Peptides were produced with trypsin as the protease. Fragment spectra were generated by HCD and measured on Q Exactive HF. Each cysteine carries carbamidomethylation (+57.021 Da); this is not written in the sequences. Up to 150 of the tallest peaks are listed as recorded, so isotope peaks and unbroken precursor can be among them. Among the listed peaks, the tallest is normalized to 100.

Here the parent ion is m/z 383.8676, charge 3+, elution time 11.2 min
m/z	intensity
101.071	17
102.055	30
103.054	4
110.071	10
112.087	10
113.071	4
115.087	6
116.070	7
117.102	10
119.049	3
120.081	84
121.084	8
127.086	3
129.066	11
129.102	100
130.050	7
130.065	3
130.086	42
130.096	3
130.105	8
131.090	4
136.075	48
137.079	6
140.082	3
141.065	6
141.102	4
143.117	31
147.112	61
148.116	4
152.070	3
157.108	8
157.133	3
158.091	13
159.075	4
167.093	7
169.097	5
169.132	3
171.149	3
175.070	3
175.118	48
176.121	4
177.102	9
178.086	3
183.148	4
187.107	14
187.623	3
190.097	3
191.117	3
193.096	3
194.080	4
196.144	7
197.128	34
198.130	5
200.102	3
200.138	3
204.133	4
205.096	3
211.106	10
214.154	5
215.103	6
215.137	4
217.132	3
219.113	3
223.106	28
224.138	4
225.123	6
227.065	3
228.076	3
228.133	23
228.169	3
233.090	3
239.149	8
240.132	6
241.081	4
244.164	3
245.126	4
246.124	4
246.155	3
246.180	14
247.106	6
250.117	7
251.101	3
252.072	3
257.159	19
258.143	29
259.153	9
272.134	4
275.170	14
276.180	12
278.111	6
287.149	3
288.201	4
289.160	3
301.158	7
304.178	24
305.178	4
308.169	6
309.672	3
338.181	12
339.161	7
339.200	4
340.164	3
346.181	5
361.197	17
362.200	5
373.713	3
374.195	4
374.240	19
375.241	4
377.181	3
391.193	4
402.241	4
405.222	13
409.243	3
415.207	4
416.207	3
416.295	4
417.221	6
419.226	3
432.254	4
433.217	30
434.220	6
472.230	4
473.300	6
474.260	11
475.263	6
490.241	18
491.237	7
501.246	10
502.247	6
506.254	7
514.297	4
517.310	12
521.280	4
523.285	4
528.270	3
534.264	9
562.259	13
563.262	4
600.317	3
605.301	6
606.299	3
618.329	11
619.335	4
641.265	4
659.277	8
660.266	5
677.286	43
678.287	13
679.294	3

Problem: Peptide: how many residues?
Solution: A total of 9 residues.

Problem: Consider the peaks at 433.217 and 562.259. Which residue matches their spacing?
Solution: Gap: 129.042 | Match: glutamate (E) | Residue mass: 129.043

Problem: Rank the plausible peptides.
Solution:
1) RFEEDVVQK | 99%

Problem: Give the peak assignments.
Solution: imm. Q at 101.071; imm. E at 102.055; imm. R-NH3 at 112.087; imm. F at 120.081; imm. F M+1 at 121.084; y1-H2O+ at 129.102; y1-NH3+ at 130.086; y1-NH3+ M+1 at 131.090; y1+ at 147.112; y1+ M+1 at 148.116; y3++ at 187.623; y2-H2O+ at 257.159; y2-NH3+ at 258.143; y2+ at 275.170; a2+ at 276.180; b2-NH3+ at 287.149; b2+ at 304.178; y3+ at 374.240; y3+ M+1 at 375.241; a3+ at 405.222; b3-H2O+ at 415.207; b3+ at 433.217; b3+ M+1 at 434.220; y4+ at 473.300; a4+ at 534.264; b4+ at 562.259; b4+ M+1 at 563.262; b5-H2O+ at 659.277; b5-NH3+ at 660.266; b5+ at 677.286; b5+ M+1 at 678.287; b5+ M+2 at 679.294